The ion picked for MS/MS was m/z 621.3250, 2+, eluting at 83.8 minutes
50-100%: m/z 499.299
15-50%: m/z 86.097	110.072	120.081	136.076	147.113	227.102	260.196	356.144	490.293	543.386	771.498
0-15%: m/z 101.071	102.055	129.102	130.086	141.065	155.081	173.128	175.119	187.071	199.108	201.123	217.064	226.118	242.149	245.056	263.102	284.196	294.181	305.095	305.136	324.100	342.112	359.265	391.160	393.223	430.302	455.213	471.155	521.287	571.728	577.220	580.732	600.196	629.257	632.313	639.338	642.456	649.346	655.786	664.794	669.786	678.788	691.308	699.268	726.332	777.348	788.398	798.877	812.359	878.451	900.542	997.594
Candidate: C[Pyro-carbamidomethyl]TPEEVLAVLK - moderate, 75%
Measured neutral mass: 1240.635 Da
Assigned peaks:
Imm-L/I 86.097
Imm-E 102.055
y(1)-H2O 129.102
y(1)-NH3 130.086
y(1) 147.113
int. TP 199.108
a(2) 217.064
int. PE 227.102
b(2) 245.056
y(2) 260.196
int. VLA 284.196
b(3)-H2O 324.100
b(3) 342.112
int. PEE 356.144
y(3) 359.265
y(4) 430.302
int. PEEV 455.213
b(4) 471.155
y(9)-H2O^2+ 490.293
y(9)^2+ 499.299
y(5) 543.386
b(5) 600.196
int. PEEVLA 639.338
y(6) 642.456
b(6) 699.268
y(7) 771.498
y(8) 900.542
y(9) 997.594

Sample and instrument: The analysed material came from Psylliodes chrysocephalus. Recorded for this sample: material: whole body, adult females (pool of 4). Protease used: trypsin. Fragmentation: HCD; instrument: Q Exactive.